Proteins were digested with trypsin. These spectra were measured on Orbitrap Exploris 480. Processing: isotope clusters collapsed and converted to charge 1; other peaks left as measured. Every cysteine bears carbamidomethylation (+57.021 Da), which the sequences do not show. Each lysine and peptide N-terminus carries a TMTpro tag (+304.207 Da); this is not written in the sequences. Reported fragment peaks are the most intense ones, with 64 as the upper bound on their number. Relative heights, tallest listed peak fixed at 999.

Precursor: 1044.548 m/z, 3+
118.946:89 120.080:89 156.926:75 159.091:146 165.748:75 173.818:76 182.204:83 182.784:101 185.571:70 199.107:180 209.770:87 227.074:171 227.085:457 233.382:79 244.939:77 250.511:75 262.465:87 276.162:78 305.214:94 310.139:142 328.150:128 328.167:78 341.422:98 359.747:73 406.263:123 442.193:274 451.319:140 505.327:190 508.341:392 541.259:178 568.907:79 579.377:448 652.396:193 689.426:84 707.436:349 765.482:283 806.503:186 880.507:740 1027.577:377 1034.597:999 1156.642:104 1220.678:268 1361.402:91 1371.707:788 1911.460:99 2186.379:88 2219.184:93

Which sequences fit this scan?
TVFLDFQTDPTENVWPMVQAGK (prob. 99%)

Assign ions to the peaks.
immonium F 120.08
immonium W 159.09
internal-PT 199.11
tag ion 305.21
internal-PTE-H2O 310.14
internal-PTE 328.15
internal-PMV 328.17
b1 406.26
internal-QTDP 442.19
y1 451.32
b2 505.33
y2 508.34
internal-PTENV 541.26
y3 579.38
b3 652.40
y4-H2O 689.43
y4 707.44
b4 765.48
y5 806.50
b5 880.51
b6 1027.58
y7 1034.60
y8 1220.68
b9 1371.71

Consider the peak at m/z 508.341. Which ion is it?
m/z 508.341, ion y2, the last 2 residues (GK), charge 1+.

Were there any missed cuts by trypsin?
Missed cleavages: none.

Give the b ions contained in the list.
b1, b2, b3, b4, b5, b6 and b9.

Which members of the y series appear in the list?
y1, y2, y3, y4, y5, y7 and y8.